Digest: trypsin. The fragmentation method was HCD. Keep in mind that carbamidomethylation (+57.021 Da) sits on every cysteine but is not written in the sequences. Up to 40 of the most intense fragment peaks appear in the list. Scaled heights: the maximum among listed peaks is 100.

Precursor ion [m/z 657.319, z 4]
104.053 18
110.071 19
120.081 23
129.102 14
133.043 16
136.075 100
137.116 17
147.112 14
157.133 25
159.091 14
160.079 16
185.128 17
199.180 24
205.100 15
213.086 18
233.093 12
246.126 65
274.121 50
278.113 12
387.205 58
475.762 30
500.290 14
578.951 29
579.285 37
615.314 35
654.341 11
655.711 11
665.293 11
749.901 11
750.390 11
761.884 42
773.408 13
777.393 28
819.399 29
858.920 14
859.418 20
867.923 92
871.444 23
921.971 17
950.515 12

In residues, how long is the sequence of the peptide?
Residues: 21.

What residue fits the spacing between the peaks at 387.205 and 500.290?
The separation is 113.085, consistent with leucine or isoleucine (L/I) at residue mass 113.084.

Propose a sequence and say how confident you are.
{"CLLIDYNPDSQELDFRHYSIK": "very strong, 99%"}

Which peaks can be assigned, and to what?
m/z 136.075: imm. Y
m/z 867.923: y14(2+)
m/z 246.126: a2
m/z 387.205: b3
m/z 274.121: b2
m/z 761.884: y12(2+)
m/z 579.285: y14(3+) iso1
m/z 615.314: b5
m/z 475.762: y7(2+)
m/z 578.951: y14(3+)
m/z 819.399: y13(2+)
m/z 120.081: imm. F
m/z 859.418: y14-NH3(2+)
m/z 110.071: imm. H
m/z 213.086: internal-PD
m/z 133.043: a1
m/z 500.290: b4
m/z 147.112: y1
m/z 858.920: y14-H2O(2+)
m/z 129.102: y1-H2O
m/z 278.113: internal-YN
m/z 950.515: y7
m/z 654.341: y10(2+)

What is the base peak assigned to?
The peak at m/z 136.075 is the ion imm. Y, which here means the immonium ion of tyrosine.

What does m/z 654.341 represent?
Ion y10(2+) is the peak at m/z 654.341: the last 10 residues (ELDFRHYSIK), charge 2+.

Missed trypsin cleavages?
1, located after R16.